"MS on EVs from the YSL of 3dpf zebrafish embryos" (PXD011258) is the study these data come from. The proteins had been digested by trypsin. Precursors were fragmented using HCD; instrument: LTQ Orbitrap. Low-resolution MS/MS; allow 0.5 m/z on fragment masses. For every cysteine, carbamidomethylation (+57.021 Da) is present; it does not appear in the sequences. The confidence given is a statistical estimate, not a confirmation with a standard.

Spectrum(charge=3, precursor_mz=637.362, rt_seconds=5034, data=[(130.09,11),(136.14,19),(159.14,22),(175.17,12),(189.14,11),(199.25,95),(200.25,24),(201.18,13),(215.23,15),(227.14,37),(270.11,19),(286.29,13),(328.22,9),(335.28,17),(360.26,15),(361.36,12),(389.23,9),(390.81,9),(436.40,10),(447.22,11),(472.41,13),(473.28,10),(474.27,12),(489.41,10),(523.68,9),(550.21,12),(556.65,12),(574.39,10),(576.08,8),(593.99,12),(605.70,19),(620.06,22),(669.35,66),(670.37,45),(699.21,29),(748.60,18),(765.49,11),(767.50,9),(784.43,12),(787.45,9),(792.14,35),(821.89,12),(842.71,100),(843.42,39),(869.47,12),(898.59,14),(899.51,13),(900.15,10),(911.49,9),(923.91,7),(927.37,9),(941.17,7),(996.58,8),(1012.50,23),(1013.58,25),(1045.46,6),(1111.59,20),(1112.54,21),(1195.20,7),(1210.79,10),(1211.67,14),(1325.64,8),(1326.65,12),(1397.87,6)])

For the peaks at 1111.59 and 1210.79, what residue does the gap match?
The spacing comes out at 99.20. That corresponds to valine (V), residue mass 99.07.

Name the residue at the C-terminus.
Lysine [K].

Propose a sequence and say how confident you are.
{"LITSVADVVNNDPVIGRK": "confident"}

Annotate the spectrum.
130.09 (y1-NH3+), 199.25 (a2+), 227.14 (b2+), 328.22 (b3+), 335.28 (y6++), 360.26 (y3+), 473.28 (y4+), 605.70 (y11++), 669.35 (y6+), 699.21 (y13++), 748.60 (y14++), 784.43 (y7+), 792.14 (y15++), 842.71 (y16++), 898.59 (b9+ or y8+), 1012.50 (y9+ or b10+), 1111.59 (y10+), 1210.79 (y11+), 1325.64 (y12+)